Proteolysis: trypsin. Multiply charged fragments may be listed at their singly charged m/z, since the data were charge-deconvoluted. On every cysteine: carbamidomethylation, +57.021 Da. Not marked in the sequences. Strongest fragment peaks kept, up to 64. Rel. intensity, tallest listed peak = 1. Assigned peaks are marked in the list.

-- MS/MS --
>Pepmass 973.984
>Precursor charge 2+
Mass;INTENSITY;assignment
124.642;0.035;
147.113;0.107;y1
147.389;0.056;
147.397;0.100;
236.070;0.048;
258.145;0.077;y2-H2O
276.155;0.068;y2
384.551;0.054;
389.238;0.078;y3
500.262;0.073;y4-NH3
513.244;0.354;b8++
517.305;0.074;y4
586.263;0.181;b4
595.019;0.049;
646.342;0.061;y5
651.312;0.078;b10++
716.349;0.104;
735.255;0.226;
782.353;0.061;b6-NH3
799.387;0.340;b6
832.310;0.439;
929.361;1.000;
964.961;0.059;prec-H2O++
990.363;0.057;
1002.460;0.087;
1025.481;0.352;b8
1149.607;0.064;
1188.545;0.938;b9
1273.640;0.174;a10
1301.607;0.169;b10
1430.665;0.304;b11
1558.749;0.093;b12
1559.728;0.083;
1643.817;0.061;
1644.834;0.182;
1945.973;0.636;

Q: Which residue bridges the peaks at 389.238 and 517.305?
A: The difference is 128.067, which corresponds to glutamine (Q), residue mass 128.059.

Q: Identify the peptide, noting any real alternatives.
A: {"HRYEVNPEYIEQLEK": "99%"}

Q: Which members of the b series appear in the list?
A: b4, b6, b8, b9, b10, b11 and b12.

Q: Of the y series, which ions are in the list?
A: y1, y2, y3, y4 and y5.